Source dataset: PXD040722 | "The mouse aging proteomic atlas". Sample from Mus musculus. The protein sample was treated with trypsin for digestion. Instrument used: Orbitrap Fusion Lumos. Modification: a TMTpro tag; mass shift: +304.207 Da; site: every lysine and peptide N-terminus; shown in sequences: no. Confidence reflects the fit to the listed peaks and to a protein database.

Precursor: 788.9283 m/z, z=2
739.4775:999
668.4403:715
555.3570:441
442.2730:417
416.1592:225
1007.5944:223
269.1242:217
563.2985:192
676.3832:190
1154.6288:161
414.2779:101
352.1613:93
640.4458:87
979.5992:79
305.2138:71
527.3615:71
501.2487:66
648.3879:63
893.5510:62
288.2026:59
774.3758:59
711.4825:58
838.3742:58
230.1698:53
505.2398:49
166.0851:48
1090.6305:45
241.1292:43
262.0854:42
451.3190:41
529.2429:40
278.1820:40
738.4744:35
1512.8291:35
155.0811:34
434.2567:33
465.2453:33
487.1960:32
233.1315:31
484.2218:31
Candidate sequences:
#1 HLLAPGNM[+15.9949]LGSF, 98%
PTMs: oxidation on M8; Calculated monoisotopic mass: 1575.8404 Da; Precursor error: +1.1 ppm; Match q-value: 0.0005; Taxon: Mus musculus; Measured neutral mass: 1575.842 Da; Residues the ladder does not order: P5-G6, L9-S11
Peak labels:
- internal PG, 155.0811
- y1, 166.0851
- internal NM[+15.9949], 262.0854
- internal PGN, 269.1242
- intact tag, 305.2138
- a1, 414.2779
- internal PGNM[+15.9949], 416.1592
- b1, 442.2730
- a2, 527.3615
- internal PGNM[+15.9949]L, 529.2429
- b2, 555.3570
- a3, 640.4458
- b3, 668.4403
- a4, 711.4825
- b4, 739.4775
- y8-CH4SO, 774.3758
- y8, 838.3742
- b6, 893.5510
- a7, 979.5992
- b7, 1007.5944
- b8-CH4SO, 1090.6305
- b8, 1154.6288